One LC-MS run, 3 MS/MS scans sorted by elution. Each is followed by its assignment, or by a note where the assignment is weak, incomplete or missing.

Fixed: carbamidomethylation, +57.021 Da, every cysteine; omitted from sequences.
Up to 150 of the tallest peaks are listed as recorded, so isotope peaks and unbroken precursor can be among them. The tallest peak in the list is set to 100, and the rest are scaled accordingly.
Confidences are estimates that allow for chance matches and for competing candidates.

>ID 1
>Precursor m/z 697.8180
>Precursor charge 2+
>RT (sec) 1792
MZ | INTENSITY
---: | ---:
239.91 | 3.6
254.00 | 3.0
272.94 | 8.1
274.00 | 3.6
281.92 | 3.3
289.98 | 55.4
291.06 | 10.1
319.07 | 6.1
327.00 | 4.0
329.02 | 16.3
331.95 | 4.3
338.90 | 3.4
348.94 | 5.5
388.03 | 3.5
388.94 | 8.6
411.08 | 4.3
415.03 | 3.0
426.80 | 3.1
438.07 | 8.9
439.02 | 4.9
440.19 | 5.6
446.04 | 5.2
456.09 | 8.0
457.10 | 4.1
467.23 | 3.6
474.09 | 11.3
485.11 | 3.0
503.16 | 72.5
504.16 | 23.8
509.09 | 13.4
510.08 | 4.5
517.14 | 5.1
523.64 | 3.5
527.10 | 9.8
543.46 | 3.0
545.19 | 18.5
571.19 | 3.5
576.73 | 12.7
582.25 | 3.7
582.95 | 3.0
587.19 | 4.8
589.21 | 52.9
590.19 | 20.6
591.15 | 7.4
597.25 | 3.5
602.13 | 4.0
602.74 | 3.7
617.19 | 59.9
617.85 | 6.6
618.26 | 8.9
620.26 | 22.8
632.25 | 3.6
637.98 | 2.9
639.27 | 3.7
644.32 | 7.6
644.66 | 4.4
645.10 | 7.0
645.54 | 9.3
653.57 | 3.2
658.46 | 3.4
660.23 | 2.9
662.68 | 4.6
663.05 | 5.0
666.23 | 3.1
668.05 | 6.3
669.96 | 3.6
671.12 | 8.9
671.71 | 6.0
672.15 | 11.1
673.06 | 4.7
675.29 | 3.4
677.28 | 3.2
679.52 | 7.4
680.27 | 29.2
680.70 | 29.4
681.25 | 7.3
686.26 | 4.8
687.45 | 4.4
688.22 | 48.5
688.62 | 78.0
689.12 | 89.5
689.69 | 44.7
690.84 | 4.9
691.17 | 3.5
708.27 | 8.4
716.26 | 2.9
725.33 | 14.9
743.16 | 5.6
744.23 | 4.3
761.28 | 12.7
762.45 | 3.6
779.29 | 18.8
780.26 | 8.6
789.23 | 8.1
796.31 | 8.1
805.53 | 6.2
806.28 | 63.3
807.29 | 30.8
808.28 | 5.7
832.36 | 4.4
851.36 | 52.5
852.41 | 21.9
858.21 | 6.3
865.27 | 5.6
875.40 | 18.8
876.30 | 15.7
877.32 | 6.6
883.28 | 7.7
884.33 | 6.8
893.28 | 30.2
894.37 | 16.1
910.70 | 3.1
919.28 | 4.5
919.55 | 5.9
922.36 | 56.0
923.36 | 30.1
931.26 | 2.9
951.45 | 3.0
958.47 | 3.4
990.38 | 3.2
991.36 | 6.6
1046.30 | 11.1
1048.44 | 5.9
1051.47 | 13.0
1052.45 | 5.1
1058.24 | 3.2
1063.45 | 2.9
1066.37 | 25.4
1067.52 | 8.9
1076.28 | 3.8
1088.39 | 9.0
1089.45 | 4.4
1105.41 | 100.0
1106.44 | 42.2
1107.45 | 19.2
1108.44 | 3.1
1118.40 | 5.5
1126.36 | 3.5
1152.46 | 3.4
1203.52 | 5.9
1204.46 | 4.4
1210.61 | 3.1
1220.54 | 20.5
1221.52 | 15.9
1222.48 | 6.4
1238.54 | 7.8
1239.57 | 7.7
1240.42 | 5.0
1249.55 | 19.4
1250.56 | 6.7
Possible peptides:
- RGDTNFDIADDR: 95%
PTMs: none
Error: -0.6 ppm
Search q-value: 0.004
Assignments:
- y2, 289.98
- b3, 329.02
- y3-NH3, 388.03
- b5-NH3, 527.10
- y5-H2O, 571.19
- y5, 589.21
- y5 M+1, 590.19
- y6-H2O, 686.26
- precursor-H2O++, 689.12
- b6, 691.17
- b7-NH3, 789.23
- b7, 806.28
- b7 M+1, 807.29
- y7, 851.36
- y7 M+1, 852.41
- b8, 919.28
- b9, 990.38
- y9-H2O, 1048.44
- y9, 1066.37
- y9 M+1, 1067.52
- b10-NH3, 1088.39
- b10-NH3 M+1, 1089.45
- b10, 1105.41
- b10 M+1, 1106.44
- b11, 1220.54
- b11 M+1, 1221.52
- y11, 1238.54

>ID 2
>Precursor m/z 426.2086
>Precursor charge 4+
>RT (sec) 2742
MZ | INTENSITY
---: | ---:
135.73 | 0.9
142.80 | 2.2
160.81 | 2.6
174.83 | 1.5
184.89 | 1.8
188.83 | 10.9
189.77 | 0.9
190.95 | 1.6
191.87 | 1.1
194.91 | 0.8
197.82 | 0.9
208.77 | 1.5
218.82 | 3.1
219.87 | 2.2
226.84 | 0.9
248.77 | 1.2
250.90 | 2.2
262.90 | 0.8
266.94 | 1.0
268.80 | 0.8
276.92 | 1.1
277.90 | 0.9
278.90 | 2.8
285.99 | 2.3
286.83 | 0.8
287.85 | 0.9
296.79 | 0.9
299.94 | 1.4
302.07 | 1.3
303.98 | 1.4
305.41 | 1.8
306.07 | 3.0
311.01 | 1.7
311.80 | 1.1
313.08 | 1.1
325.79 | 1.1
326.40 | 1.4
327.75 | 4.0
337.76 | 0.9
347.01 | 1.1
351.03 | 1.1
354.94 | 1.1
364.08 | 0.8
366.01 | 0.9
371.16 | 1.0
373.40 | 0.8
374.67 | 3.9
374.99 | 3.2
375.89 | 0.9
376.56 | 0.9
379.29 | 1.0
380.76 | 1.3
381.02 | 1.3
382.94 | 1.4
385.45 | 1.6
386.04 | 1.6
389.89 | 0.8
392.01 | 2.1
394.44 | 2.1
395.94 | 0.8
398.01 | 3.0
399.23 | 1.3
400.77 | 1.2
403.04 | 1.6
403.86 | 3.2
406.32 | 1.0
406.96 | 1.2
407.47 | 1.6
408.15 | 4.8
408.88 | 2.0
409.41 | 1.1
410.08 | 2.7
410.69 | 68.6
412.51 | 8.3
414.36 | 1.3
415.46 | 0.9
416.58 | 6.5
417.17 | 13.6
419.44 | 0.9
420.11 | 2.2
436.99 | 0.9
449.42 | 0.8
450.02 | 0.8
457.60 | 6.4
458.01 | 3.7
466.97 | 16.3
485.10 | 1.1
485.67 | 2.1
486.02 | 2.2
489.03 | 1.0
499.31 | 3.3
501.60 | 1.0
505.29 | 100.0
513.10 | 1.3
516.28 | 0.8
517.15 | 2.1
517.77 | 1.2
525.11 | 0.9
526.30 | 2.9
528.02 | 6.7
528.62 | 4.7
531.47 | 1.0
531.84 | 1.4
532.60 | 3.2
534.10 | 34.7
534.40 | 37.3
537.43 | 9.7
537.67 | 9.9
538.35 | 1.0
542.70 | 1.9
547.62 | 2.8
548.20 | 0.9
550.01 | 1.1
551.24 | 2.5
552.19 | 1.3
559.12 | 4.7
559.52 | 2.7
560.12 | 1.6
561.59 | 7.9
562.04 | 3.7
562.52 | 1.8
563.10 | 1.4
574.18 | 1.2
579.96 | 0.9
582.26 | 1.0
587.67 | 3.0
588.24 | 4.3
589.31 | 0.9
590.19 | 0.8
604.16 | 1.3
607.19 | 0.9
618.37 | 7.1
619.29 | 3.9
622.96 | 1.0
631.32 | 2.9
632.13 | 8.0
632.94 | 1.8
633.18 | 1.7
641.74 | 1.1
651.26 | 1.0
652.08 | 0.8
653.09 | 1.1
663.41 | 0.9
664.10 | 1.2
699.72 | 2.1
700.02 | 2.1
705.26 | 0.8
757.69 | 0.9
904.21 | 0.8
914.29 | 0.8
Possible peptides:
- TSDYLAHPIFHMNR: 95%
PTMs: none
Error: -2.4 ppm
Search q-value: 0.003
Assignments:
- b2, 188.83
- y10+++, 412.51
- y3, 420.11
- y11+++ or b4, 466.97
- y12+++, 505.29
- y8++, 526.30
- y13+++, 534.40
- y10++, 618.37
- y11++, 700.02

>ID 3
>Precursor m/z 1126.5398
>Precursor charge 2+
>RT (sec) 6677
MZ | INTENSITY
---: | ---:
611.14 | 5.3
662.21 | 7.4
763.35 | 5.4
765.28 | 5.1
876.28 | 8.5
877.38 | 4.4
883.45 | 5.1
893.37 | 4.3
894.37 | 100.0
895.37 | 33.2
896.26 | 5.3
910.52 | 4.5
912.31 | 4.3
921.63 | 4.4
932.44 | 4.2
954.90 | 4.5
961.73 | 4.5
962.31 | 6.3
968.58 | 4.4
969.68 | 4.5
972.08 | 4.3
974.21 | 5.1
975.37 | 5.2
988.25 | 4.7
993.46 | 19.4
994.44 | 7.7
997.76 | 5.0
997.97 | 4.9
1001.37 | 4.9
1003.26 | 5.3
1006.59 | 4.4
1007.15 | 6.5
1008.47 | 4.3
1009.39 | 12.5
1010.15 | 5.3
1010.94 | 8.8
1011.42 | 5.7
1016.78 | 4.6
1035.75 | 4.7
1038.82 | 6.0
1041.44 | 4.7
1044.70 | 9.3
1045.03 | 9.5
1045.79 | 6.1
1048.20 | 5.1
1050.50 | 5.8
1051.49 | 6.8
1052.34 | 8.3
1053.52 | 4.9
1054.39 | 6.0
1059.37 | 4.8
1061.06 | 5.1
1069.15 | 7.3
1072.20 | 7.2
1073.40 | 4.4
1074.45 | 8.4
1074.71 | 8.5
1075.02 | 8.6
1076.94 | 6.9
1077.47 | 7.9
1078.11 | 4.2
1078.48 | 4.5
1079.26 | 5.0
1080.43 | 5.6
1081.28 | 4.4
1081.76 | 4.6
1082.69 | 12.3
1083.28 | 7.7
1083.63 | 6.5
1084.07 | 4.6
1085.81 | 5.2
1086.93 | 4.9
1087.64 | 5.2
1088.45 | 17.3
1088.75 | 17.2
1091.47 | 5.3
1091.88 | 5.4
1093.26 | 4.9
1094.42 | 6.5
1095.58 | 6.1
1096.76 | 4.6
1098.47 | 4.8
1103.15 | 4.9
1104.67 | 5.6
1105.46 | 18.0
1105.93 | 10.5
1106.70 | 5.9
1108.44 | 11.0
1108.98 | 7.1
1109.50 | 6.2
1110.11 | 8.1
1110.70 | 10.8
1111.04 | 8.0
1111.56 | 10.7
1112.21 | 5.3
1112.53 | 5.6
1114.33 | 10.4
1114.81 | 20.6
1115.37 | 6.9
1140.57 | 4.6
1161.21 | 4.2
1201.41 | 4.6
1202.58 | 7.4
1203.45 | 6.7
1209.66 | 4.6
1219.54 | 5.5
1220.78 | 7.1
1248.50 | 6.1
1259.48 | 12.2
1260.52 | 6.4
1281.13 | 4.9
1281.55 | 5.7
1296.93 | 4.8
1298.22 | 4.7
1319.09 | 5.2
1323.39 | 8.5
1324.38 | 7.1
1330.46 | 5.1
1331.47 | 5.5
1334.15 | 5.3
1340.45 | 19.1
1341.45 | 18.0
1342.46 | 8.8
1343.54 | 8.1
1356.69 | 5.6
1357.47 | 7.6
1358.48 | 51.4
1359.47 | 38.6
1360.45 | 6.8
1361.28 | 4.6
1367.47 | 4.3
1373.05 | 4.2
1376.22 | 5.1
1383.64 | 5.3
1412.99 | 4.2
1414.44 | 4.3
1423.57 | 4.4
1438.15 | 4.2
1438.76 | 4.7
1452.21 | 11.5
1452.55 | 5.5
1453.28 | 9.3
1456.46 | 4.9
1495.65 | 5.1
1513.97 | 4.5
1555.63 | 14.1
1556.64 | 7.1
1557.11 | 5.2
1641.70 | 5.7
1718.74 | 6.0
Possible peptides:
- SELFGYGDNEFVPWHLGATL: 45%
- SEIFGYGDNEFVPWHLGATL: 45%
Assignments for the first candidate:
- y8-H2O, 876.28
- y8, 894.37
- y8 M+1, 895.37
- y9, 993.46
- y9 M+1, 994.44
- y18-H2O++, 1009.39
- b10-H2O, 1094.42
- y10, 1140.57
- b11, 1259.48
- b11 M+1, 1260.52
- b12-H2O, 1340.45
- b12, 1358.48
- b12 M+1, 1359.47
- y12, 1383.64
- y14, 1555.63
- y14 M+1, 1556.64
- b14, 1641.70
- y15, 1718.74

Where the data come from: Material from Rhizobium cf. leguminosarum was analysed. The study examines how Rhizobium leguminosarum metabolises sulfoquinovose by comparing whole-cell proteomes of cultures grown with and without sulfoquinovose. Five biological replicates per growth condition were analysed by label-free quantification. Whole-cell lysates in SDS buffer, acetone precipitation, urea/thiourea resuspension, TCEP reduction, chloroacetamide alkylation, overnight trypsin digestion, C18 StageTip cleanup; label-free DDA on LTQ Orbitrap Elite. Sample conditions: material: whole cell lysate; treatment: sulfoquinovose. Digestion was done with trypsin. Spectra were recorded on LTQ Orbitrap Elite using CID fragmentation. MS2 resolution: low (0.5 m/z tolerance).